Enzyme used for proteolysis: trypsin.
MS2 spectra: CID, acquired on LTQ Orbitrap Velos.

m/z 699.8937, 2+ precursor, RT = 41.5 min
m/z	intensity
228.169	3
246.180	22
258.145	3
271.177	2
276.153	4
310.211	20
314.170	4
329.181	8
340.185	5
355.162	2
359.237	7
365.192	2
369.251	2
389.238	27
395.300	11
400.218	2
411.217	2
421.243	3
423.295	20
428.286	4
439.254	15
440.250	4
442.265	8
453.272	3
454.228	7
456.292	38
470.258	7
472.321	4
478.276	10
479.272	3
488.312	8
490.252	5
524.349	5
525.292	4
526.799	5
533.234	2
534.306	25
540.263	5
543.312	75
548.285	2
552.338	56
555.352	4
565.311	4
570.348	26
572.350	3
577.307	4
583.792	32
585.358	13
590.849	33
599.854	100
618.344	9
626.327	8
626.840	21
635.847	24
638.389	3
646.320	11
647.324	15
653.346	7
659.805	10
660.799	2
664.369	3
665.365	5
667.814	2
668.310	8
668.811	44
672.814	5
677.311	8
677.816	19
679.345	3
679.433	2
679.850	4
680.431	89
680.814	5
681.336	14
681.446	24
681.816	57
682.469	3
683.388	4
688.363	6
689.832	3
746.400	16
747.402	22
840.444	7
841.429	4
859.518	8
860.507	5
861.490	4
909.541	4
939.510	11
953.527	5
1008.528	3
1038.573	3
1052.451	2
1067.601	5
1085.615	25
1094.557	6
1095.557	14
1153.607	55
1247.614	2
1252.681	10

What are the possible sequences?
{"AELPEIKKEDVK": "99%"}

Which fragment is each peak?
599.85 (y10++); 543.31 (y9++); 1153.61 (b10); 590.85 (y10-H2O++); 534.31 (y9-H2O++); 1085.62 (y9); 246.18 (y2); 626.84 (b11++); 1252.68 (b11); 618.34 (y5); 859.52 (y7); 653.35 (b6); 1067.60 (y9-H2O); 490.25 (y4); 340.19 (int. ELP); 540.26 (b5); 314.17 (b3); 577.31 (b10++); 909.54 (b8); 228.17 (y2-H2O); 664.37 (y11++); 1038.57 (b9); 453.27 (int. LPEI); 411.22 (b4)

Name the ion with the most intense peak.
mz=599.854; ion=y10++; description=the last 10 residues (LPEIKKEDVK), charge 2+

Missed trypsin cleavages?
2 altogether: after K7 and K8.

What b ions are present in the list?
b3, b4, b5, b6, b8, b9, b10 and b11.

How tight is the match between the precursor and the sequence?
The m/z calculates to 699.8956, so the error is -2.7 ppm.